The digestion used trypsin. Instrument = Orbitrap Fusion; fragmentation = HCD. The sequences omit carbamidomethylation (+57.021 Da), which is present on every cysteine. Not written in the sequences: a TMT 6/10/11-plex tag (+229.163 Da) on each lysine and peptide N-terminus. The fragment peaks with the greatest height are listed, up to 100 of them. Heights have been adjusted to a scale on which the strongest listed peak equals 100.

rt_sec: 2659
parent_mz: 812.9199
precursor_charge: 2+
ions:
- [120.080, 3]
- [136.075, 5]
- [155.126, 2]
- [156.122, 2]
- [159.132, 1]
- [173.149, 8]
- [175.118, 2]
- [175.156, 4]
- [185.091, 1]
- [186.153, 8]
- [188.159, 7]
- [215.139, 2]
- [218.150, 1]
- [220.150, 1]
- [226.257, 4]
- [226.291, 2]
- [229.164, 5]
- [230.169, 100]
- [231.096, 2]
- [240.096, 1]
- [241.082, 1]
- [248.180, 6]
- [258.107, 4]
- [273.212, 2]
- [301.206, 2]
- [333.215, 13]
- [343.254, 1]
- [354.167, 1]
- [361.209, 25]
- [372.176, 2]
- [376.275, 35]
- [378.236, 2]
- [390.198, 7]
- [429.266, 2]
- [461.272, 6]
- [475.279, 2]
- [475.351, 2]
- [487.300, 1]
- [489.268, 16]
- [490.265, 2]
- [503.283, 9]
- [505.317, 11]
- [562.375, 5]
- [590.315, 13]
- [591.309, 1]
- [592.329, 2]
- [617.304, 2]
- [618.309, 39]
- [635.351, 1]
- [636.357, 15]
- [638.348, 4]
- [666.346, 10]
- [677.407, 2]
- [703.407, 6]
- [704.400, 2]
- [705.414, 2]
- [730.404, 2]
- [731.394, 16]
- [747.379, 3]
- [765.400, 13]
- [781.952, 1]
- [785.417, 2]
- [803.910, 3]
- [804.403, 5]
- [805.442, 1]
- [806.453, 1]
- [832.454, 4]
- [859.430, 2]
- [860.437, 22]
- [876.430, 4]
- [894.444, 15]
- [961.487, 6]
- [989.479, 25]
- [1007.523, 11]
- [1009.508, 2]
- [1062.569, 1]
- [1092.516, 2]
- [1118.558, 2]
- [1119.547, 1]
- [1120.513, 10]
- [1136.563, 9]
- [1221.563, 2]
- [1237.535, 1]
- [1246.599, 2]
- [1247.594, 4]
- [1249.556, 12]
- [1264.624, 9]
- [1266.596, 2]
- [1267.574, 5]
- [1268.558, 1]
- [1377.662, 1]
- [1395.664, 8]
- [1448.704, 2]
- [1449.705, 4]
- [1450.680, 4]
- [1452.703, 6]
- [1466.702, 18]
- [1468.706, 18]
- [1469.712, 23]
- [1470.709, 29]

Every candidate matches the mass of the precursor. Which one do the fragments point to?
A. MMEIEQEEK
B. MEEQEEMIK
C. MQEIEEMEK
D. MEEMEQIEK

C, sequence MQEIEEMEK.

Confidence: confident
Fragment annotation: 376.275 -> y1, 505.317 -> y2, 636.357 -> y3, 765.400 -> y4, 894.444 -> y5, 1007.523 -> y6, 1136.563 -> y7, 1264.624 -> y8, 361.209 -> b1, 489.268 -> b2, 618.309 -> b3, 731.394 -> b4, 860.437 -> b5, 989.479 -> b6, 1120.513 -> b7, 1249.556 -> b8, 876.430 -> y5-H2O, 1118.558 -> y7-H2O, 1119.547 -> y7-NH3, 1247.594 -> y8-NH3, 333.215 -> a1, 461.272 -> a2, 590.315 -> a3, 961.487 -> a6, 1092.516 -> a7, 1221.563 -> a8, 803.910 -> precursor-H2O²⁺, 804.403 -> precursor-NH3²⁺, 240.096 -> internal QE-H2O, 258.107 -> internal QE, 354.167 -> internal EIE-H2O, 372.176 -> internal EIE, 230.169 -> whole tag